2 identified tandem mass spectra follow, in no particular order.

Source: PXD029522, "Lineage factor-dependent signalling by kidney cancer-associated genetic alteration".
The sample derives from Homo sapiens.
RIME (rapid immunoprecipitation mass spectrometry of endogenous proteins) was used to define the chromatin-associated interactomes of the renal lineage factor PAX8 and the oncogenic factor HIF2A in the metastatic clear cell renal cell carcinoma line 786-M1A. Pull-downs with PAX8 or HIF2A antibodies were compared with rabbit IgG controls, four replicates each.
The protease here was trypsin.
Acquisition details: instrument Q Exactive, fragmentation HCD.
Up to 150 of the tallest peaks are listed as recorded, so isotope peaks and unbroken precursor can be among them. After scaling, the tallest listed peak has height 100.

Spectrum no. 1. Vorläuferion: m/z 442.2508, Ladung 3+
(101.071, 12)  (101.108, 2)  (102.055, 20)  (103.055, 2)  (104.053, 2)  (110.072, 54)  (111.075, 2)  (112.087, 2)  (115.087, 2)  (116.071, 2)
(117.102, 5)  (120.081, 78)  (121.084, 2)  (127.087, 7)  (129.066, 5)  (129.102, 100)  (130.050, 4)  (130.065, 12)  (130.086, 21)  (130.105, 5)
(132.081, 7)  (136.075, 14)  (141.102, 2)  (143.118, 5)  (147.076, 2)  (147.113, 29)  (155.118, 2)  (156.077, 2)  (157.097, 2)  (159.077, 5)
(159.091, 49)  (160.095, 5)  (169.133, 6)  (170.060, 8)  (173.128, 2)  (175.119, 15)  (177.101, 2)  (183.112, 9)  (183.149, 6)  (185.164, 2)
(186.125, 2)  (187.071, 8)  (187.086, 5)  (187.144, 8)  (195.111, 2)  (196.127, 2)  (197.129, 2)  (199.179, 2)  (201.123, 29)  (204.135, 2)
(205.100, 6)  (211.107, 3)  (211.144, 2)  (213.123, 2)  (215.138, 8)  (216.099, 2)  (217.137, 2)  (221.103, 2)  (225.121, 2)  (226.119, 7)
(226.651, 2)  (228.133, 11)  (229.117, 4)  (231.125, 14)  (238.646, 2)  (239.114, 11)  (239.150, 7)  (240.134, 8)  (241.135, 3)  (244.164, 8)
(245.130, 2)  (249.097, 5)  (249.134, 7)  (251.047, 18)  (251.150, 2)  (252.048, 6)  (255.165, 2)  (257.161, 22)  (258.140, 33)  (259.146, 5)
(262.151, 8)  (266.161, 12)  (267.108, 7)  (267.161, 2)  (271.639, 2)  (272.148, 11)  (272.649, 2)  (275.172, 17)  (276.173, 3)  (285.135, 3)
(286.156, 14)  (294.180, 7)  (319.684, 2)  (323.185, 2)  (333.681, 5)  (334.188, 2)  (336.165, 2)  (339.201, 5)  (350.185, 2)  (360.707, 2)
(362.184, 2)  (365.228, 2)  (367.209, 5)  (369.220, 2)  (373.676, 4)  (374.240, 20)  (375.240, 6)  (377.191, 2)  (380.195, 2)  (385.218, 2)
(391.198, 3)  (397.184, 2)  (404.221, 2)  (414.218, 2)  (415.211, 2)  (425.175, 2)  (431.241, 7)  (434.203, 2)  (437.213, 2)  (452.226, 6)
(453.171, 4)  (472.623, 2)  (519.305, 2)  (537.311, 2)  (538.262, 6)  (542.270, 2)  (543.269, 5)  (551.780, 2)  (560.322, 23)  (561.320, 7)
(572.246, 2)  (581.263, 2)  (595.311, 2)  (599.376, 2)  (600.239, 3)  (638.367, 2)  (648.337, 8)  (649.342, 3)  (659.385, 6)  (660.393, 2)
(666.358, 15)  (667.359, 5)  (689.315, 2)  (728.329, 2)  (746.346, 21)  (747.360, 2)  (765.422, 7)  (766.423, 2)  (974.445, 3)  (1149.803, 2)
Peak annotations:
147.113 → y1
275.172 → y2
374.240 → y3
560.322 → y4
659.385 → y5
266.161 → b2
367.209 → b3
537.311 → b5
666.358 → b6
333.681 → b6 2+
765.422 → b7
129.102 → y1-H2O
130.086 → y1-NH3
257.161 → y2-H2O
258.140 → y2-NH3
272.148 → y4-NH3 2+
414.218 → y7-H2O 2+
249.134 → b2-NH3
350.185 → b3-NH3
519.305 → b5-H2O
648.337 → b6-H2O
101.108 → a1
101.071 → immonium Q
102.055 → immonium E
110.072 → immonium H
159.091 → immonium W
111.075 → immonium H iso1
160.095 → immonium W iso1
259.146 → y2-NH3 iso1
267.161 → b2 iso1
272.649 → y4-NH3 2+ iso1
276.173 → y2 iso1
375.240 → y3 iso1
649.342 → b6-H2O iso1
660.393 → y5 iso1
667.359 → b6 iso1
766.423 → b7 iso1
Best match: KHTLGEVWVQK
Chance of being right: 99%
Matched intensity: 47%; From protein: 60S ribosomal export protein NMD3 (NMD3, Q96D46); Location: 339-349; Order taken from the database: K1-H2, L4-G5

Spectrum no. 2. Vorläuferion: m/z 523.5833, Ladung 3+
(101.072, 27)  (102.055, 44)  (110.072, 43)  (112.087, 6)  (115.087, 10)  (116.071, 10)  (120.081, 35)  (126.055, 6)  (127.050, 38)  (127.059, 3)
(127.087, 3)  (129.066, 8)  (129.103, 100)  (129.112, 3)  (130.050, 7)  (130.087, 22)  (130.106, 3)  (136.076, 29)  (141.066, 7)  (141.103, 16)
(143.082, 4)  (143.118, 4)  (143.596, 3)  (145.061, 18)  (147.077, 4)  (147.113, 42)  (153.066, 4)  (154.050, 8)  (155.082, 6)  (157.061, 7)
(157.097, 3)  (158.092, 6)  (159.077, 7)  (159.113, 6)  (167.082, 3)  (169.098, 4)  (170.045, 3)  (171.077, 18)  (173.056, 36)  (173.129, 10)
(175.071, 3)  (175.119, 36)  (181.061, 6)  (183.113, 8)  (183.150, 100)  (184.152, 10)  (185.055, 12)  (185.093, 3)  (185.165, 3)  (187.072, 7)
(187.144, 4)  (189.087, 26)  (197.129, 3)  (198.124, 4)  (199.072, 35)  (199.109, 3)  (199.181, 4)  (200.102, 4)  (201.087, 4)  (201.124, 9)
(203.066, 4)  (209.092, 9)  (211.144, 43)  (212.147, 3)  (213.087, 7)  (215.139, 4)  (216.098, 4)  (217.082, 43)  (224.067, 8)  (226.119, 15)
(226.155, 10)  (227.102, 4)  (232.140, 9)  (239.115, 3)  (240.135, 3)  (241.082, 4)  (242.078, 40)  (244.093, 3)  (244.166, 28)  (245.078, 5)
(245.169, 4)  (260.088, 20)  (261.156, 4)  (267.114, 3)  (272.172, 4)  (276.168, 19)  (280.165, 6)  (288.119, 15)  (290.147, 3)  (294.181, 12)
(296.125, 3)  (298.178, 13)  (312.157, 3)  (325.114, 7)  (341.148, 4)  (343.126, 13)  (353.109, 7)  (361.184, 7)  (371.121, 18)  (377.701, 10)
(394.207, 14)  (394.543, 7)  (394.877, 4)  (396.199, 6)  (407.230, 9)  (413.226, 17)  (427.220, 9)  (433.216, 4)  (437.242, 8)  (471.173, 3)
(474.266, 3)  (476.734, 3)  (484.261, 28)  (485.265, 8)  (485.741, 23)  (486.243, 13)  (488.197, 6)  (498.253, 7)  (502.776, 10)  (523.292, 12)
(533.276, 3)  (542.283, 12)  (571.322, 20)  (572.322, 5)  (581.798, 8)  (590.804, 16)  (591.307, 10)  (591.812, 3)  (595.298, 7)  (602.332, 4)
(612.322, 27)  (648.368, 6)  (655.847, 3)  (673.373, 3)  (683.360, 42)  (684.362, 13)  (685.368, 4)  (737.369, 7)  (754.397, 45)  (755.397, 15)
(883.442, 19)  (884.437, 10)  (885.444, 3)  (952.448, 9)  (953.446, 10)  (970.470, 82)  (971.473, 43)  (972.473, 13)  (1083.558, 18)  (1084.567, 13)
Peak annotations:
175.119 → y1
276.168 → y2
413.226 → y3
484.261 → y4
612.322 → y5
683.360 → y6
754.397 → y7
377.701 → y7 2+
883.442 → y8
970.470 → y9
485.741 → y9 2+
1083.558 → y10
542.283 → y10 2+
590.804 → y11 2+
173.056 → b2
260.088 → b3
158.092 → y1-NH3
396.199 → y3-NH3
595.298 → y5-NH3
737.369 → y7-NH3
433.216 → y8-H2O 2+
953.446 → y9-NH3
476.734 → y9-H2O 2+
533.276 → y10-H2O 2+
581.798 → y11-H2O 2+
242.078 → b3-H2O
371.121 → b4-H2O
145.061 → a2
280.165 → internal PLS-H2O
288.119 → internal SEA
298.178 → internal PLS
427.220 → internal SEPL
498.253 → internal PLSEA
101.072 → immonium Q
102.055 → immonium E
110.072 → immonium H
112.087 → immonium R-NH3
129.112 → immonium R
485.265 → y4 iso1
486.243 → y9 2+ iso1
591.307 → y11 2+ iso1
591.812 → y11 2+ iso2
684.362 → y6 iso1
685.368 → y6 iso2
755.397 → y7 iso1
884.437 → y8 iso1
885.444 → y8 iso2
971.473 → y9 iso1
972.473 → y9 iso2
1084.567 → y10 iso1
Best match: GDSEPLSEAAQAHTR
Chance of being right: 99%
Matched intensity: 45%; From protein: E3 ubiquitin-protein ligase BRE1B (RNF40, O75150); Location: 217-231; Order taken from the database: G1-D2